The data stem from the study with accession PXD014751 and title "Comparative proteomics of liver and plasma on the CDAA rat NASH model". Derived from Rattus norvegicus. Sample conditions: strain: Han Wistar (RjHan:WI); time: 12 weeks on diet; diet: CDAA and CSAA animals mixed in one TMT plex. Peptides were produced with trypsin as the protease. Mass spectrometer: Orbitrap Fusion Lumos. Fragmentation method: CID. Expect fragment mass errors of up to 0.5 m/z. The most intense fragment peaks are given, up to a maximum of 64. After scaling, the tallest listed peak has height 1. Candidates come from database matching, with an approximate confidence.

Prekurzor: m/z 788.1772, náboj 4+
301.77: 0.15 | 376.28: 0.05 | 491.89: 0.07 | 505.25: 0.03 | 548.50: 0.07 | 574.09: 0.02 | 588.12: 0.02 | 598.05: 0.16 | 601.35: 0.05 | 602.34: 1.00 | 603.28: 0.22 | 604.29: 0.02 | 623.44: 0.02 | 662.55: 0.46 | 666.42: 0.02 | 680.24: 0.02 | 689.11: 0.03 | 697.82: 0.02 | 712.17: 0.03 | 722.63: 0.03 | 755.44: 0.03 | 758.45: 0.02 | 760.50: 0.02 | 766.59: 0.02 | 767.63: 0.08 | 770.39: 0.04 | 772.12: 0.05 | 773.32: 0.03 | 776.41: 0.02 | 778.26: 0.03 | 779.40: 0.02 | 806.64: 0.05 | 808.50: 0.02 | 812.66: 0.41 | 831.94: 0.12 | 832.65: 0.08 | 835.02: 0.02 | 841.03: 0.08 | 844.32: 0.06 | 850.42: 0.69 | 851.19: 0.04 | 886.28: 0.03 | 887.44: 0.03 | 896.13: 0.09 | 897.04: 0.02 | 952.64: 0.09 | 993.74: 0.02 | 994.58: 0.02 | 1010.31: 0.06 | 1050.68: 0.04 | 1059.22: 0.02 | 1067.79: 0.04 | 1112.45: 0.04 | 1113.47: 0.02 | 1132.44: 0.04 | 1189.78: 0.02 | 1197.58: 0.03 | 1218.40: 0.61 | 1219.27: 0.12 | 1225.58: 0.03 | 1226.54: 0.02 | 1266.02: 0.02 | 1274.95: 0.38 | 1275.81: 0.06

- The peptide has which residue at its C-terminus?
  Lysine, symbol K.

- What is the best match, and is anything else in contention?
  (+229.16)-TTTPRPVIVEPLEQLDDEDGLPEK(+229.16)
Estimated confidence: 99%
Other candidates: none in contention

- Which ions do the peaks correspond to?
  y3^2 at 301.77, y1 at 376.28, b7^2 at 491.89, b8^2 at 548.50, b9^2 at 598.05, y3 at 602.34, y3 isotope at 603.28, b10^2 at 662.55, y5-NH3 at 755.44, b12^2 at 767.63, b13^2 at 831.94, y20^3 at 841.03, y6 at 887.44, b14^2 at 896.13, b15^2 at 952.64, b16^2 at 1010.31, b19^2 at 1189.78, b20^2 at 1218.40, b21^2 at 1274.95

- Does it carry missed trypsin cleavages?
  Count: 0.

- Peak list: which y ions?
  y1, y3, y6 and y20.

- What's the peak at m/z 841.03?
  That's y20^3 at m/z 841.03, in other words the last 20 residues (RPVIVEPLEQLDDEDGLPEK), charge 3+.